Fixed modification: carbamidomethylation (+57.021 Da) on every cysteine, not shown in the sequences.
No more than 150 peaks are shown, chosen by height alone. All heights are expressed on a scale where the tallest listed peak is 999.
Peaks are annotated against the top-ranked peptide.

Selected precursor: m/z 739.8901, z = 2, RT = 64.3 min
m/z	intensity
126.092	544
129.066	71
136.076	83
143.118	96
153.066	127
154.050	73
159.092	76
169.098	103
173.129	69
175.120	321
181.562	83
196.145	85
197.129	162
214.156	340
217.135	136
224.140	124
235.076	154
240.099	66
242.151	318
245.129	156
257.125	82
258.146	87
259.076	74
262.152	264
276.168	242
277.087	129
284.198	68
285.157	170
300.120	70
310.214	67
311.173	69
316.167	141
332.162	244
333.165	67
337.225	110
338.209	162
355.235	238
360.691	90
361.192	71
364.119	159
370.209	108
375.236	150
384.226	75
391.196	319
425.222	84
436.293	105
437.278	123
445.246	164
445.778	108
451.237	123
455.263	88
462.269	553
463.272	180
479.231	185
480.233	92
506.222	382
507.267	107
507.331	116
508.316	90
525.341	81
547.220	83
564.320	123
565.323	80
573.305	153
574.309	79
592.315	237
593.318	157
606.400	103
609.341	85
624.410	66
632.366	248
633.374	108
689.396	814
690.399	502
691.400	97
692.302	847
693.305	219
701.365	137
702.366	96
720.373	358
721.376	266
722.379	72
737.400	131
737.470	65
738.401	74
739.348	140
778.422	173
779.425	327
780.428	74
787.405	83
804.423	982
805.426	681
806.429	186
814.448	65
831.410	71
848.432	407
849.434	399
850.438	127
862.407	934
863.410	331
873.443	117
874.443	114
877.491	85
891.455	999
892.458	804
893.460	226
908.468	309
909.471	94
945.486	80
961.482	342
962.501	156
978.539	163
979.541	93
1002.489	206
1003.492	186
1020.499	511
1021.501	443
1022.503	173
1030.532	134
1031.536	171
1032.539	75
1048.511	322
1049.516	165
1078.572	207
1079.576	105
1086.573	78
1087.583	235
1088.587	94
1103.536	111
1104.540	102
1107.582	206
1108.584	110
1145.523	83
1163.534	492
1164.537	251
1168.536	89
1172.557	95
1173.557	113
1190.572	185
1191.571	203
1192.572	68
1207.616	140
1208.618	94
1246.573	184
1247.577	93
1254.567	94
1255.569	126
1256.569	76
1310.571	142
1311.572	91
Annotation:
ion	m/z
imm K(ac)-NH3	126.092
y6	779.425
y1	175.120
y7	908.468
y8	1078.572
y9	1207.616
y8 isotope	1079.576
imm K(ac)	143.118
y9 isotope	1208.618
y7 isotope	909.471
y6 isotope	780.428
Suggested sequence: SALEK(+42.01)EFGK(+42.01)VMR
Reliability: possible, 40%
Lower-ranked matches: other [possible, 60%]
Neutral mass: 1477.766 Da

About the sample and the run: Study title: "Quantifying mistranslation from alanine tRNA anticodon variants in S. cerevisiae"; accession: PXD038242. Species of origin: Saccharomyces cerevisiae. Conditions of this sample: material: cells; medium: medium lacking leucine and uracil. Protease for the digest: trypsin. Instrument = Orbitrap Eclipse; fragmentation = HCD.